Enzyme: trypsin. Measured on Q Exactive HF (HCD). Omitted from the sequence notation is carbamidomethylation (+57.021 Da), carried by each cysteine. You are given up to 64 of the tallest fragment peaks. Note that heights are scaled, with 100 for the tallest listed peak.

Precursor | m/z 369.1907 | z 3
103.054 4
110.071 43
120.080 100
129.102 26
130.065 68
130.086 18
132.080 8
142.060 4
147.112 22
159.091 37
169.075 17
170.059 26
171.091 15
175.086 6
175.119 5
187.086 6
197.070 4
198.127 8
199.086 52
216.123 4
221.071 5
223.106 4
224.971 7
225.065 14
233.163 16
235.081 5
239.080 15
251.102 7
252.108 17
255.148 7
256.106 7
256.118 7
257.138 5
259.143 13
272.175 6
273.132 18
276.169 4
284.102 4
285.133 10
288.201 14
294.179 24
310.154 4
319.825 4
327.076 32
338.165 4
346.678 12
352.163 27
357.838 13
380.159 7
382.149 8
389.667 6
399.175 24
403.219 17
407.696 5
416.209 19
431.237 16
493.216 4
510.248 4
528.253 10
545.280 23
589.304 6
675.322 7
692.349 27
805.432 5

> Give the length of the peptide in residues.
Number of residues: 8.

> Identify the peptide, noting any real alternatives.
NWLFNHFK (high)

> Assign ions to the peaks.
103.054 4 ?
110.071 43 imm. H
120.080 100 imm. F
129.102 26 y1-H2O
130.065 68 ?
130.086 18 y1-NH3
132.080 8 ?
142.060 4 ?
147.112 22 y1
159.091 37 imm. W
169.075 17 ?
170.059 26 ?
171.091 15 ?
175.086 6 ?
175.119 5 ?
187.086 6 ?
197.070 4 ?
198.127 8 ?
199.086 52 ?
216.123 4 y3++
221.071 5 ?
223.106 4 ?
224.971 7 ?
225.065 14 ?
233.163 16 ?
235.081 5 ?
239.080 15 ?
251.102 7 ?
252.108 17 internal NH
255.148 7 ?
256.106 7 ?
256.118 7 ?
257.138 5 internal HF-CO
259.143 13 ?
272.175 6 ?
273.132 18 a2
276.169 4 y2-H2O
284.102 4 b2-NH3
285.133 10 internal HF
288.201 14 ?
294.179 24 y2
310.154 4 ?
319.825 4 ?
327.076 32 ?
338.165 4 y5-NH3++
346.678 12 y5++
352.163 27 ?
357.838 13 ?
380.159 7 ?
382.149 8 ?
389.667 6 ?
399.175 24 internal FNH
403.219 17 y6++
407.696 5 ?
416.209 19 ?
431.237 16 y3
493.216 4 ?
510.248 4 ?
528.253 10 y4-NH3
545.280 23 y4
589.304 6 ?
675.322 7 b5
692.349 27 y5
805.432 5 y6

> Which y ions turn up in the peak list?
y1, y2, y3, y4, y5 and y6.

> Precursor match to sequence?
The mass error is -0.2 ppm, as the calculated m/z is 369.1908.

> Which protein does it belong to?
Histidine--tRNA ligase, chloroplastic/mitochondrial (At3g46100, O82413, Arabidopsis thaliana), residues 87 to 94; the same sequence is also encoded elsewhere (other genes: 6).